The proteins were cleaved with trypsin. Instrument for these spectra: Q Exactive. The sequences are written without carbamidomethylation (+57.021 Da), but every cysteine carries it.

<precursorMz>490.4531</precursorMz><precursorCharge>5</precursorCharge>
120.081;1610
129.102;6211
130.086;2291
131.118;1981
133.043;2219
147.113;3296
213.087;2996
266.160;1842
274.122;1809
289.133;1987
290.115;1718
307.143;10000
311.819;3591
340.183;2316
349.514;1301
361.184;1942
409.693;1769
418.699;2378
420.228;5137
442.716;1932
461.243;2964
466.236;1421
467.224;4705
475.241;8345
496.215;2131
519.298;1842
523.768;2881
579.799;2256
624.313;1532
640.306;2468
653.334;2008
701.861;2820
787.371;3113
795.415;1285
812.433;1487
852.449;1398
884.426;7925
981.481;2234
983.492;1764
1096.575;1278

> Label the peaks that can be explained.
ion	m/z
imm. F	120.08
y1-H2O	129.10
y1-NH3	130.09
imm. C(cam)	133.04
y1	147.11
PD internal	213.09
b2	266.16
LC internal	274.12
y2-H2O	289.13
y2-NH3	290.12
y2	307.14
b9+++	349.51
b6++	361.18
b7-H2O++	409.69
b7++	418.70
y3	420.23
y8++	466.24
b8++	475.24
b4	496.22
y4	519.30
b9++	523.77
y10++	579.80
b5	624.31
y11++	653.33
y12++	701.86

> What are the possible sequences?
HKDDKPDLPPFARPEADVLCK
ID confidence: high, 99%
Lower-ranked matches: none

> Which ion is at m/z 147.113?
Assignment for m/z 147.113: y1, i.e. the last residue (K), charge 1+.

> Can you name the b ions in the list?
b2, b4, b5, b6, b7, b8 and b9.

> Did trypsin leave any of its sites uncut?
1; cleavage was missed after K2.

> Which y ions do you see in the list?
y1, y2, y3, y4, y8, y10, y11 and y12.